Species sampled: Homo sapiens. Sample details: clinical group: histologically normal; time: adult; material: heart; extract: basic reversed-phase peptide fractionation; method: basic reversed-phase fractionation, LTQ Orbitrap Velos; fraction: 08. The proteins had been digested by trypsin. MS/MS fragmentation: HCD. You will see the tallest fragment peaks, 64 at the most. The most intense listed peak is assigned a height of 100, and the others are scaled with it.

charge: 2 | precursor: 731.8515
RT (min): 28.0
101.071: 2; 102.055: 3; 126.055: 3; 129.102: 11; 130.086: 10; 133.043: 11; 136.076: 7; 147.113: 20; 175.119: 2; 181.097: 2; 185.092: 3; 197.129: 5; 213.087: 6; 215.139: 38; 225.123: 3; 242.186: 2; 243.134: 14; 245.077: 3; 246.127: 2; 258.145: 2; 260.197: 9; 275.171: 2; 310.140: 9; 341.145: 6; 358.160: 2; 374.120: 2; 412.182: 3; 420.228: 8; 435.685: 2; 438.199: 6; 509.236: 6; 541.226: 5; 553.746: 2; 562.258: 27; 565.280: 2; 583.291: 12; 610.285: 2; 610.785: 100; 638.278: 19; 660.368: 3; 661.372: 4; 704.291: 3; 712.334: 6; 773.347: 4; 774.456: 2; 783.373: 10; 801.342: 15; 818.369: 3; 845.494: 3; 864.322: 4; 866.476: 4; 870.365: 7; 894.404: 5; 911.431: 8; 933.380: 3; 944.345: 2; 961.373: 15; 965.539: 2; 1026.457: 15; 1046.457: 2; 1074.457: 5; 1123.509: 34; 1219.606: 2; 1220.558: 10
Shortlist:
#1 ELPPDQAQ[+0.9840]YC[+57.0215]IK	0.99
Modified residues: deamidation on Q8 and carbamidomethylation on C10 | Monoisotopic mass: 1461.6810 Da | Mass error: +5.1 ppm | Explained intensity: 80% | From protein: Alpha-actinin-2 (ACTN2, P35609) | Protein positions: 853-864 | Protein's organism: Homo sapiens | Order not fixed by the main ion series: E1-L2
Ion assignments:
101.071,Imm-Q
102.055,a1
129.102,y1-18
130.086,y1-17
133.043,Imm-C(cam)
136.076,Imm-Y
147.113,y1
185.092,int(PD-28)
213.087,int(PD)
215.139,a2
225.123,b2-18
242.186,y2-18
243.134,b2
260.197,y2
310.140,int(PPD)
341.145,int(PDQ)
412.182,int(PDQA)
420.228,y3
438.199,int(PPDQ)
509.236,int(PPDQA)
541.226,int(PDQAQ[+0.9840])
553.746,y9-17(2+)
562.258,y9(2+)
565.280,y4-18
583.291,y4
610.785,y10(2+)
638.278,int(PPDQAQ[+0.9840])
704.291,int(PDQAQ[+0.9840]Y)
712.334,y5
783.373,y6
894.404,y7-17
911.431,y7
1026.457,y8
1123.509,y9
1220.558,y10